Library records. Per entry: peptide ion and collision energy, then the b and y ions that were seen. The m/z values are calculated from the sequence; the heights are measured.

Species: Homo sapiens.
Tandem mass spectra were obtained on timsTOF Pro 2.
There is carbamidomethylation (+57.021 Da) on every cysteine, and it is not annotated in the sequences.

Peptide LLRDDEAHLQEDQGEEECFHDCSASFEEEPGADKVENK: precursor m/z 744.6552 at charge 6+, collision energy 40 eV
131.081 <28> (y2++)
147.113 <100> (y1)
261.156 <24> (y2)
383.277 <24> (b3)
390.198 <27> (y3)
475.738 <35> (b8++)
489.267 <31> (y4)
498.303 <11> (b4)
532.280 <31> (b9++)
596.309 <11> (b10++)
613.330 <29> (b5)
617.362 <23> (y5)
732.389 <18> (y6)
742.373 <42> (b6)
803.426 <14> (y7)
810.884 <29> (b14++)
813.410 <53> (b7)
860.447 <18> (y8)
950.469 <24> (b8)
957.500 <26> (y9)
1063.553 <23> (b9)
1435.681 <10> (b12)

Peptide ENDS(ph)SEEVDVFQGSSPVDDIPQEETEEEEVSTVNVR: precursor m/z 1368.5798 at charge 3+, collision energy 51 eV
175.119 <95> (y1)
388.230 <84> (y3)
487.299 <65> (y4)
588.346 <58> (y5)
675.378 <84> (y6)
742.193 <100> (b6)
774.447 <69> (y7)
871.235 <11> (b7)
889.408 <28> (y15++)
903.489 <63> (y8)
937.934 <83> (y16++)
970.304 <48> (b8)
994.476 <24> (y17++)
1032.532 <29> (y9)
1085.331 <58> (b9)
1161.575 <11> (y10)
1184.399 <27> (b10)
1290.617 <23> (y11)
1391.665 <48> (y12)
1459.526 <28> (b12)
1520.708 <24> (y13)
1649.750 <34> (y14)
1777.809 <29> (y15)
1874.861 <45> (y16)

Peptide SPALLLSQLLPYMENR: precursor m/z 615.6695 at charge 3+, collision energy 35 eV
175.119 <100> (y1)
185.092 <81> (b2)
256.129 <48> (b3)
369.213 <60> (b4)
418.204 <44> (y3)
482.297 <14> (b5)
549.245 <53> (y4)
712.308 <7> (y5)
809.361 <37> (y6)
922.445 <13> (y7)
923.556 <26> (b9)

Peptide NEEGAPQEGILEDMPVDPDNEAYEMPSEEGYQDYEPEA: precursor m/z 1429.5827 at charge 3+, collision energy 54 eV
316.150 <90> (y3)
373.135 <52> (b3)
430.157 <45> (b4)
445.193 <44> (y4)
501.194 <100> (b5)
598.247 <44> (b6)
608.256 <49> (y5)
726.305 <35> (b7)
851.342 <55> (y7)
855.348 <80> (b8)
912.369 <19> (b9)
1014.405 <29> (y8)
1025.453 <33> (b10)
1071.427 <37> (y9)
1138.537 <19> (b11)
1200.469 <20> (y10)
1267.580 <59> (b12)
1329.512 <42> (y11)
1382.607 <34> (b13)
1513.597 <26> (y13)
1513.647 <24> (b14)
1610.700 <28> (b15)
1644.637 <38> (y14)
1709.769 <27> (b16)
1824.796 <42> (b17)
1936.743 <17> (y16)

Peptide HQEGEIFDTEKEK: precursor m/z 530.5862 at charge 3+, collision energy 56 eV
198.087 <3> (b3++)
266.125 <56> (b2)
276.155 <26> (y2)
291.119 <3> (b5++)
375.187 <6> (y6++)
395.167 <29> (b3)
404.250 <18> (y3)
452.189 <45> (b4)
533.293 <13> (y4)
581.231 <100> (b5)
598.296 <2> (y10++)
634.341 <13> (y5)
694.315 <23> (b6)
722.323 <4> (b12++)
749.368 <25> (y6)
841.384 <3> (b7)
896.436 <8> (y7)
956.411 <1> (b8)
1009.520 <3> (y8)
1057.458 <4> (b9)
1324.627 <2> (y11)

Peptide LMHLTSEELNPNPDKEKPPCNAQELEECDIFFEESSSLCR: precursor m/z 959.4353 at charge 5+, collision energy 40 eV
175.119 <100> (y1)
335.150 <64> (y2)
382.191 <60> (b3)
448.234 <59> (y3)
471.223 <58> (b8++)
484.211 <46> (y8++)
495.275 <19> (b4)
535.266 <41> (y4)
584.787 <38> (b10++)
596.323 <60> (b5)
622.298 <74> (y5)
633.313 <95> (b11++)
683.354 <57> (b6)
709.330 <78> (y6)
738.861 <40> (b13++)
796.375 <34> (b14++)
812.397 <33> (b7)
838.372 <88> (y7)
860.422 <58> (b15++)
941.440 <47> (b8)
967.415 <91> (y8)
988.991 <57> (b17++)
1037.517 <19> (b18++)
1054.524 <51> (b9)
1114.483 <33> (y9)
1168.567 <50> (b10)
1261.552 <49> (y10)
1265.620 <17> (b11)
1374.636 <48> (y11)
1379.662 <21> (b12)
1649.693 <9> (y13)
1659.223 <36> (y27++)
1848.880 <25> (b16)

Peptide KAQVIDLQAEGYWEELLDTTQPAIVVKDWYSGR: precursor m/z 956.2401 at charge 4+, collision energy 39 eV
160.090 <65> (y3++)
175.119 <81> (y1)
427.266 <68> (b4)
540.350 <58> (b5)
577.314 <55> (b11++)
655.377 <47> (b6)
658.846 <72> (b12++)
668.315 <52> (y5)
768.461 <50> (b7)
783.342 <100> (y6)
810.431 <50> (y14++)
896.520 <25> (b8)
911.437 <32> (y7)
918.468 <44> (y16++)
937.470 <45> (b16++)
975.010 <57> (y17++)
1010.505 <28> (y8)
1096.600 <42> (b10)
1109.574 <11> (y9)
1153.621 <19> (b11)
1222.658 <35> (y10)
1316.684 <25> (b12)
1390.748 <48> (y12)
1502.764 <31> (b13)
1518.806 <42> (y13)
1835.929 <9> (y16)

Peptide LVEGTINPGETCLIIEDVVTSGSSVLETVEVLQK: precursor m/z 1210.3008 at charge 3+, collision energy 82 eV
342.202 <76> (b3)
358.221 <57> (y6++)
487.324 <55> (y4)
613.356 <61> (b6)
715.435 <12> (y6)
727.398 <100> (b7)
738.401 <57> (y14++)
816.483 <72> (y7)
945.507 <28> (y18++)
945.525 <44> (y8)
1058.609 <55> (y9)
1157.678 <12> (y10)
1384.678 <13> (b13)
1475.795 <11> (y14)
1497.762 <13> (b14)
1508.773 <82> (y28++)
1576.843 <59> (y15)

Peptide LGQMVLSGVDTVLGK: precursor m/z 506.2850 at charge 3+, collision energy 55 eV
171.113 <22> (b2)
204.134 <35> (y2)
299.171 <100> (b3)
317.218 <43> (y3)
416.287 <24> (y4)
430.212 <18> (b4)
529.280 <25> (b5)
632.361 <17> (y6)
731.430 <11> (y7)
788.451 <6> (y8)
875.483 <6> (y9)
988.567 <13> (y10)

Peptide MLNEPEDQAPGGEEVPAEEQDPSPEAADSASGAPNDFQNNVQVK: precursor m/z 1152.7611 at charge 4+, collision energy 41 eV
147.113 <100> (y1)
246.181 <22> (y2)
359.175 <30> (b3)
374.240 <18> (y3)
473.308 <15> (y4)
488.217 <24> (b4)
587.351 <24> (y5)
603.299 <23> (y10++)
651.826 <38> (y11++)
701.394 <24> (y6)
714.313 <31> (b6)
759.371 <23> (y14++)
829.340 <14> (b7)
829.453 <26> (y7)
957.398 <16> (b8)
976.521 <19> (y8)
1028.435 <44> (b9)
1080.004 <19> (y21++)
1091.548 <18> (y9)
1123.520 <10> (y22++)
1125.488 <3> (b10)
1172.046 <26> (y23++)
1182.510 <21> (b11)
1205.591 <9> (y10)
1229.559 <7> (y24++)
1239.531 <6> (b12)
1293.589 <15> (y25++)
1302.644 <47> (y11)
1368.574 <20> (b13)
1373.681 <4> (y12)
1422.631 <10> (y27++)
1430.702 <13> (y13)
1497.616 <32> (b14)
1506.676 <27> (y29++)
1517.734 <13> (y14)
1588.771 <17> (y15)
1596.685 <14> (b15)
1675.803 <7> (y16)
1693.737 <7> (b16)
1713.764 <11> (y33++)
1790.801 <10> (y35++)
1790.830 <20> (y17)
1893.817 <9> (b18)
1932.905 <4> (y19)

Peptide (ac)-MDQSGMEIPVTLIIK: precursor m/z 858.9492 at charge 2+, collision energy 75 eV
260.197 <79> (y2)
289.085 <12> (b2)
417.144 <100> (b3)
486.365 <9> (y4)
504.176 <61> (b4)
561.197 <89> (b5)
587.413 <40> (y5)
783.534 <44> (y7)
896.618 <42> (y8)
1025.661 <35> (y9)
1156.701 <33> (y10)
1213.722 <64> (y11)
1300.755 <22> (y12)

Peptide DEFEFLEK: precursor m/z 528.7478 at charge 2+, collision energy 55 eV
245.077 <68> (b2)
276.155 <76> (y2)
536.308 <100> (y4)
665.350 <83> (y5)
812.419 <59> (y6)